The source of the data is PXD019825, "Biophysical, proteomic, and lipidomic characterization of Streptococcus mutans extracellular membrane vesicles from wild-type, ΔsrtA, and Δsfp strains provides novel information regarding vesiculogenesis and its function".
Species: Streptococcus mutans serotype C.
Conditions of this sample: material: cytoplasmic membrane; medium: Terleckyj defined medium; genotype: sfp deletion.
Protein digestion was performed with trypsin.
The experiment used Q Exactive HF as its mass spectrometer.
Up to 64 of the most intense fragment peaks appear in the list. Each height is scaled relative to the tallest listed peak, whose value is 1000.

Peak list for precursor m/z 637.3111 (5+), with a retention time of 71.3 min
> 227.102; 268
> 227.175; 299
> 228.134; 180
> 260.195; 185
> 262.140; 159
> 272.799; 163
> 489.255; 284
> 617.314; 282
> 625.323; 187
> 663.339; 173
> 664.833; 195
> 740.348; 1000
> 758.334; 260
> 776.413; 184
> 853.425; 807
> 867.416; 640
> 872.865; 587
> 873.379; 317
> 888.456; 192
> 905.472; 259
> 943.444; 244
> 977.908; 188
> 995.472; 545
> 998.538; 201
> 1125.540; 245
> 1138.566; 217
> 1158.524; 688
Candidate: ILSVENDKVLTPEGGDGYHYQSYQQWR
Match confidence: highly likely, 90%
Modified residues: none
Precursor mass error: +2.7 ppm
Intensity explained: 45%
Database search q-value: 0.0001
Protein match: Levansucrase (ftf, P11701)
Neutral mass: 3181.519 Da
Marked peaks: 489.255 is y3, 617.314 is y4, 867.416 is y6, 995.472 is y7, 1158.524 is y8, 758.334 is y11(2+), 872.865 is y14(2+), 227.175 is b2, 998.538 is b9, 227.102 is int(PE)